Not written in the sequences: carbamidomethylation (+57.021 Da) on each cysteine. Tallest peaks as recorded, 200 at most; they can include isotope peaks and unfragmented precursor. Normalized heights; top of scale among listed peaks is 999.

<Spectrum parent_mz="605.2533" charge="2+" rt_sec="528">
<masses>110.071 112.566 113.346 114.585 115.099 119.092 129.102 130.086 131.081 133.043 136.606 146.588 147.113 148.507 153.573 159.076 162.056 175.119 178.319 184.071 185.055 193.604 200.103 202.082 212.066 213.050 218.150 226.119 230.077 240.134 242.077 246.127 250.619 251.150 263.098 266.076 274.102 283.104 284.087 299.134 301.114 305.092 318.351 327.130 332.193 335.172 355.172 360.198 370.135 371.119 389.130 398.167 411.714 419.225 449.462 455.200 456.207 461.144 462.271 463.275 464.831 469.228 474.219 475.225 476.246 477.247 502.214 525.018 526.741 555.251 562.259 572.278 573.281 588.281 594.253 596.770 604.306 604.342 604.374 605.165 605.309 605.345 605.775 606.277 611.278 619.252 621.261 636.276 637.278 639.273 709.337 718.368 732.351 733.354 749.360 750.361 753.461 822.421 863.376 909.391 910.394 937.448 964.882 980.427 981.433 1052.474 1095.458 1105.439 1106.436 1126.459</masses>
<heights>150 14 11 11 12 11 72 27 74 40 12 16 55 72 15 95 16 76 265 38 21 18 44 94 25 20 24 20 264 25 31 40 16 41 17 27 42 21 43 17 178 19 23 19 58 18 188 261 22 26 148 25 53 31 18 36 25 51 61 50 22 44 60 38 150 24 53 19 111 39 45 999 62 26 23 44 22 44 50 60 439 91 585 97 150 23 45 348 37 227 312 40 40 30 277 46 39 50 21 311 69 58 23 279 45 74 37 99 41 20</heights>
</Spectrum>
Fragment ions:
| m/z | ion |
|---|---|
| 147.113 | y1 +K |
| 332.193 | y3 +GQ |
| 419.225 | y4 +S |
| 476.246 | y5 +G |
| 636.276 | y6 +C |
| 749.360 | y7 +L |
| 909.391 | y8 +C |
| 455.200 | y8++ |
| 980.427 | y9 +A |
| 1095.458 | y10 +D |
| 230.077 | b2 +ND |
| 301.114 | b3 +A |
| 461.144 | b4 +C |
| 129.102 | y1-H2O |
| 130.086 | y1-NH3 |
| 619.252 | y6-NH3 |
| 212.066 | b2-H2O |
| 213.050 | b2-NH3 |
| 283.104 | b3-H2O |
| 284.087 | b3-NH3 |
| 202.082 | a2 |
| 305.092 | CGS internal |
| 133.043 | imm C(cam) |
| 477.247 | y5 iso1 |
| 637.278 | y6 iso1 |
| 750.361 | y7 iso1 |
| 910.394 | y8 iso1 |
| 981.433 | y9 iso1 |
Top hit: NDACLCGSGQK
P(correct): 99%
Modifications: only the fixed ones | Elemental formula: C45H76N16O19S2 | Theoretical neutral mass: 1208.4914 Da | Matched intensity: 29% | Bonds covered: 9 of 10 | Observed mass: 1208.492 Da

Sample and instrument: Sample conditions: organism: Homo sapiens; method: Orbitrap Fusion Lumos, trypsin digest, EThcD. Peptides were generated by digestion with trypsin. The fragmentation method was HCD.